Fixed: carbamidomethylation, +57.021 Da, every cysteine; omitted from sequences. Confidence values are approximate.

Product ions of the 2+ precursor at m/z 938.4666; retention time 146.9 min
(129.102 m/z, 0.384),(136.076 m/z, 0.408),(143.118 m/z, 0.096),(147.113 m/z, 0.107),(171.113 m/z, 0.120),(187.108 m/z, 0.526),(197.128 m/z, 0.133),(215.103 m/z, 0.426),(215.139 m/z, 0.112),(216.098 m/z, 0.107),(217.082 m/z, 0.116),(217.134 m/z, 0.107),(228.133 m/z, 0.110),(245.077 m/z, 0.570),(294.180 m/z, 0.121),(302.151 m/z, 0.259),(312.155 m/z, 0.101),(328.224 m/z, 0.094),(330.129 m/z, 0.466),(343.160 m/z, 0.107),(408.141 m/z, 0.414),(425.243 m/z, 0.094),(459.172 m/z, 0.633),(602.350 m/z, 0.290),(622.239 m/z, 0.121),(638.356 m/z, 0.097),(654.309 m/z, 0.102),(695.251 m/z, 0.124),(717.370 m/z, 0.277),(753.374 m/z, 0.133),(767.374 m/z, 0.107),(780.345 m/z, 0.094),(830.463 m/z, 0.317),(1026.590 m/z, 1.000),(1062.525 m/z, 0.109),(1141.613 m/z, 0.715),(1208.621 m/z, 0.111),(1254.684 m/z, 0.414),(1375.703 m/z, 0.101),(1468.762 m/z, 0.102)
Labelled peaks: 129.102 y1-H2O, 136.076 imm(Y), 147.113 y1, 187.108 a2, 197.128 PV internal, 215.103 b2, 217.082 DE-CO internal, 245.077 DE internal, 312.155 DPV internal, 330.129 b3, 343.160 IDN internal, 408.141 DEY internal, 459.172 b4, 602.350 y5, 622.239 b5, 717.370 y6, 830.463 y7, 1026.590 y9, 1141.613 y10, 1254.684 y11
Peptide candidates: {"DVDEYIDPVIDNVLEK": "firm, 99%"}
Mods: none | Intensity explained: 77% | Protein match: DNAH (MEDL_730, A0A8S3PPL8) | Location: 869-884 | Protein's organism: Mytilus edulis | Measured neutral mass: 1874.919 Da

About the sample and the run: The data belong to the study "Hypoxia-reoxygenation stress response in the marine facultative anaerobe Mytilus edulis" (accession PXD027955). Material from Mytilus edulis was analysed. Recorded for this sample: material: digestive gland mitochondria; extract: phosphoprotein enrichment; treatment: hypoxia-reoxygenation (10 min anoxia, 15 min reoxygenation). The proteins were cleaved with trypsin. Instrument = Q Exactive.